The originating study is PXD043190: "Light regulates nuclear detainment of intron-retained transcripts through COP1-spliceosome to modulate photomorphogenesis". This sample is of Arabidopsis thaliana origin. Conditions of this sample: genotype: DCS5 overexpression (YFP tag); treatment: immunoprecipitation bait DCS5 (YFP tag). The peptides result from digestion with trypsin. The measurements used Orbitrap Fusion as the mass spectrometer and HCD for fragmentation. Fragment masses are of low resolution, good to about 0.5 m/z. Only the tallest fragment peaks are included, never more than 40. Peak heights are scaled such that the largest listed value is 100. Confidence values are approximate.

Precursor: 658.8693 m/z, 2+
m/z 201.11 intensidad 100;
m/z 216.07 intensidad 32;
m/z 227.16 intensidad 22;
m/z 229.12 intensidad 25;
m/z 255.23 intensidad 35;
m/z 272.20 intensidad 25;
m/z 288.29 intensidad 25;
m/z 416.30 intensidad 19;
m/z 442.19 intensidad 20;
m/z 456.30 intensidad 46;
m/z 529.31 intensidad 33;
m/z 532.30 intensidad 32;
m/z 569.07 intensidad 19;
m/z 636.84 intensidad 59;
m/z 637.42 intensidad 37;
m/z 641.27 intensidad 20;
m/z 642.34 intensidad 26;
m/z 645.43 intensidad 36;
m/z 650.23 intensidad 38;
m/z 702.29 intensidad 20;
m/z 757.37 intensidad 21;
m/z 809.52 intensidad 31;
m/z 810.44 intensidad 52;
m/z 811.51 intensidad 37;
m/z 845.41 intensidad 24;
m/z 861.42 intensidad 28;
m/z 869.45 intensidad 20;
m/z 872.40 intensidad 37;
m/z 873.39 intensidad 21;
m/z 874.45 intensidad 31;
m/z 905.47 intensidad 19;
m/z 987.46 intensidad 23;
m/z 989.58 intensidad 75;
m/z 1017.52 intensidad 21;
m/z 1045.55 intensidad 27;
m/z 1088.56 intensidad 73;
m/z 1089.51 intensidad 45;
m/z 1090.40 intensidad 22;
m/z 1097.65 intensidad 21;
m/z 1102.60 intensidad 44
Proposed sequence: TVRDFLEALPR
Conf.: strong, 90%
Modified residues: none; Formula: C59H97N17O17; Mass error: -0.6 ppm; Explained intensity: 23%; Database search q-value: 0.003
Identified fragments:
201.11 → b2
272.20 → y2
456.30 → y4
650.23 → precursor-H2O^2
845.41 → y7
861.42 → b7
1017.52 → a9
1045.55 → b9